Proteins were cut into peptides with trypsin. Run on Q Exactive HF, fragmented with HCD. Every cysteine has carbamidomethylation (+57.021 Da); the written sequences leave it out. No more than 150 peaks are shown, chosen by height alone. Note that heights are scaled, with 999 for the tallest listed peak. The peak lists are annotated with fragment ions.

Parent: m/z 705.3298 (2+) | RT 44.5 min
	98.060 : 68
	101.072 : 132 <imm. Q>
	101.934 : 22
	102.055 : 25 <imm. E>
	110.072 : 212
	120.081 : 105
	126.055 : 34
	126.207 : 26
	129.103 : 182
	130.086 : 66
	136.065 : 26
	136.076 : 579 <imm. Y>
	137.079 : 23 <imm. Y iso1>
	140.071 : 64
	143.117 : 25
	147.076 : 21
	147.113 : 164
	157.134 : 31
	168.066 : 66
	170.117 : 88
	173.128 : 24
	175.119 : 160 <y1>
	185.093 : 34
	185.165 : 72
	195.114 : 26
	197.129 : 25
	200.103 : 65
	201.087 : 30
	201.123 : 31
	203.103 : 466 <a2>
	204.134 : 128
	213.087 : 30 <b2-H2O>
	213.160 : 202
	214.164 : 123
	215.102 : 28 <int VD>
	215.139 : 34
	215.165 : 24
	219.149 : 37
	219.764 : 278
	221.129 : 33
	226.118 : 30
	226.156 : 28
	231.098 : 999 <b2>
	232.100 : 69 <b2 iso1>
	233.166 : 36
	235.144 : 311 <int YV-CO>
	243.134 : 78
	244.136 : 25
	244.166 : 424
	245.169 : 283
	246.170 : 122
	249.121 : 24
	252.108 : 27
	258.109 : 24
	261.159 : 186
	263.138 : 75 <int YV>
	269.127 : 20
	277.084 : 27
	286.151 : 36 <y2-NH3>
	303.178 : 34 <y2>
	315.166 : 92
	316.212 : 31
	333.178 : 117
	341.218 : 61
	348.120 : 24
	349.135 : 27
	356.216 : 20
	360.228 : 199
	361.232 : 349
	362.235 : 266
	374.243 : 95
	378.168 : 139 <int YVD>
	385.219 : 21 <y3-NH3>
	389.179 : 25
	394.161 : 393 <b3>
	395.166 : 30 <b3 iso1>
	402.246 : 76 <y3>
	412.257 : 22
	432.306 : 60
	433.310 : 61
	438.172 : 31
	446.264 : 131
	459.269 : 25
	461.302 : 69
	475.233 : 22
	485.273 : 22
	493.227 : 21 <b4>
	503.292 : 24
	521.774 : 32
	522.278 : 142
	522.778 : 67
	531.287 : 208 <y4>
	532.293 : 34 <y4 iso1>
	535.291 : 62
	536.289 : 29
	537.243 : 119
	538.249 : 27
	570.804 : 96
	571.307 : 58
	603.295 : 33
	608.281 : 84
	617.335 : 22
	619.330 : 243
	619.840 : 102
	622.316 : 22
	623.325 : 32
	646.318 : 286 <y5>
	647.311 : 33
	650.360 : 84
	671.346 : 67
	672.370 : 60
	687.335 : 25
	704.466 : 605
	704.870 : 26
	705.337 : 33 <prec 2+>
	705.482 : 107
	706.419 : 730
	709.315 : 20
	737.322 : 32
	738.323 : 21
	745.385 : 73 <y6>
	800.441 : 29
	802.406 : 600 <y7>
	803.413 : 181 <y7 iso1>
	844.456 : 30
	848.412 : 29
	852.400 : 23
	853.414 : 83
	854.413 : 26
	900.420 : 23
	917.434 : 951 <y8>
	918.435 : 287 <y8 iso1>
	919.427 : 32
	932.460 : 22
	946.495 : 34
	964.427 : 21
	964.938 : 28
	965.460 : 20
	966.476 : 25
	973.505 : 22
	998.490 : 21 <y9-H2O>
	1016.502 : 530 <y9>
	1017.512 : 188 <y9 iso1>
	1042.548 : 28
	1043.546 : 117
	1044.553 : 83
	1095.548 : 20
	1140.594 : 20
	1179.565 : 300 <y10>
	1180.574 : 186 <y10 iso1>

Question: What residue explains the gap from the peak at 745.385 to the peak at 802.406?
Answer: The difference is 57.021, which corresponds to glycine (G), residue mass 57.021.

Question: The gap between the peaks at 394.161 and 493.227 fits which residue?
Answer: The difference is 99.066, which corresponds to valine (V), residue mass 99.068.

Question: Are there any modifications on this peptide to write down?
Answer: None to report.

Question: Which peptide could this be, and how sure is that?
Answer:
#1 TEYVDGVDEVQR - very strong

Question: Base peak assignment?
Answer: Assignment for m/z 231.098: b2, i.e. the first 2 residues (TE), charge 1+.

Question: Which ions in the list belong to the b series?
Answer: b2, b3 and b4.

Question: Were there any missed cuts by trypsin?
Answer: Missed sites: 0.

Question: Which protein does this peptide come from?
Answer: Muscle-specific protein 300 kDa (Msp300, M9MRD1), residues 7991 to 8002.